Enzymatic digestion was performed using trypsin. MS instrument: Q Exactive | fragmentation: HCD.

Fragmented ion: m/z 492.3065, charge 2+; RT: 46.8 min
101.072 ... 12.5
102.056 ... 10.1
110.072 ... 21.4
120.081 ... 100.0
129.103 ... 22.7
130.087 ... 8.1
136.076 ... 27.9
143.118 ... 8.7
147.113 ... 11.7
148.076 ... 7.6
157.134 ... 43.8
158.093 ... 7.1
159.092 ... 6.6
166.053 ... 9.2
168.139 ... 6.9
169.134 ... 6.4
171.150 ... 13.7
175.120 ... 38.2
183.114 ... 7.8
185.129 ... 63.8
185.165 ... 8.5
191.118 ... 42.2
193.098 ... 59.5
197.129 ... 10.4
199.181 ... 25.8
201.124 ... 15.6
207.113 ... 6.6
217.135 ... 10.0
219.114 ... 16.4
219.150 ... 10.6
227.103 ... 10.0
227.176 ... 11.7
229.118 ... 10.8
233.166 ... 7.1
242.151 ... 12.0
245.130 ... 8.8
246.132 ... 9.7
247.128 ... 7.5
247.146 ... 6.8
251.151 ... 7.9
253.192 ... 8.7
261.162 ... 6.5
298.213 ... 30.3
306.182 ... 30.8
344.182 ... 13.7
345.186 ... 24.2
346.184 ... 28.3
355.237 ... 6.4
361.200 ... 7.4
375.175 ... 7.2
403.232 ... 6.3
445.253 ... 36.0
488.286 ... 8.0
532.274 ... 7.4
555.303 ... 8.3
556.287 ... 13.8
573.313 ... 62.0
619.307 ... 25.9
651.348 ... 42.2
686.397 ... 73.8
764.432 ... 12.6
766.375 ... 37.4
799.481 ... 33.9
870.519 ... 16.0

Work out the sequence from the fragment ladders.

The neutral mass calculated from the precursor m/z 492.3065 and charge 2+ is 982.598 Da.

y series, read from the C-terminus, starting from water plus a proton (19.018):
y1 175.120: +156.102 = R
y3 346.184: +171.064 = tentatively G + N, order unknown
y4 445.253: +99.069 = V
y5 573.313: +128.060 = Q
y6 686.397: +113.084 = L/I
y7 799.481: +113.084 = L/I
y8 870.519: +71.038 = A
Intact peptide (MH+) less the final y ion: 113.09 = L/I

From a start of one proton (1.007), the b ions read from the N-terminal end:
b2 185.129: +184.122 = tentatively A + L/I, order unknown
b3 298.213: +113.084 = L/I

Together the steps give LALLQV<171.064>R, with each open stretch written as its mass. I and L are not distinguished.

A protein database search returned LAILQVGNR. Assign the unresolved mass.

Gap 171.064 -> GN (171.064)
The whole peptide comes to 982.592 Da, against 982.598 measured.

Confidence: 0.99
Labelled peaks: 101.072: Imm-Q, 157.134: a2, 158.093: y1-NH3, 175.120: y1, 185.129: b2, 298.213: b3, 346.184: y3, 355.237: internal-ILQ, 445.253: y4, 556.287: y5-NH3, 573.313: y5, 686.397: y6, 799.481: y7, 870.519: y8
Looks chimeric with: AFFSEVER/2 at m/z 492.75, with 219.114: b2, 403.232: y3, 532.274: y4, 619.307: y5, 766.375: y6